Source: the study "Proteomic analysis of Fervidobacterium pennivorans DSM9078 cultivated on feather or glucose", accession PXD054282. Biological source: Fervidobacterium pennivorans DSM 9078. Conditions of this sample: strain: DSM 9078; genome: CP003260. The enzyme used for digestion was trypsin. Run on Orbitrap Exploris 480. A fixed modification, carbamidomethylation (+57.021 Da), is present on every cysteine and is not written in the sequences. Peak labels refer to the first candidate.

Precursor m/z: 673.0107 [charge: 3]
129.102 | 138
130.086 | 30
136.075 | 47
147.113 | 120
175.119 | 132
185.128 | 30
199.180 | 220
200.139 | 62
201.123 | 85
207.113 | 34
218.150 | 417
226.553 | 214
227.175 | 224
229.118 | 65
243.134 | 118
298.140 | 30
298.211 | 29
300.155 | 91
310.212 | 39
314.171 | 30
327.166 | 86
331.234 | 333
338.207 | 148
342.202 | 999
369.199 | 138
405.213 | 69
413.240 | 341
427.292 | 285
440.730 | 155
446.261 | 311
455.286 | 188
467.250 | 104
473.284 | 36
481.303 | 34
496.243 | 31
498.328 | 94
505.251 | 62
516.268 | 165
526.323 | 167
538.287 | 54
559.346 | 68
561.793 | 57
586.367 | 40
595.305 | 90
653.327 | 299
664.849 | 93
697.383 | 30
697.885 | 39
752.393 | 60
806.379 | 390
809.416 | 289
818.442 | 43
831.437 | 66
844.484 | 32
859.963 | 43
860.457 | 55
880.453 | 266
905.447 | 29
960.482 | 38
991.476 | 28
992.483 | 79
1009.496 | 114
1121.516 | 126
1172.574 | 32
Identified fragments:
- 175.119: y1 +R
- 860.457: y7
- 697.383: y11²⁺
- 818.442: y13²⁺ +EI
- 207.113: a2
- 136.075: Y immonium
- 697.885: y11²⁺+i
ID: AYM(ox)EIYKELRPGEVFR 90%
Modified residues: oxidation on M3; Elemental formula: C92H141N23O26S; Share of listed intensity explained: 5%; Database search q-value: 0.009; Source protein: DNA-directed RNA polymerase subunit beta (rpoB, H9UF09); Neutral mass: 2016.010 Da; Order not shown by the fragments: A1-M3, E4-I5, Y6-L9, R10-F15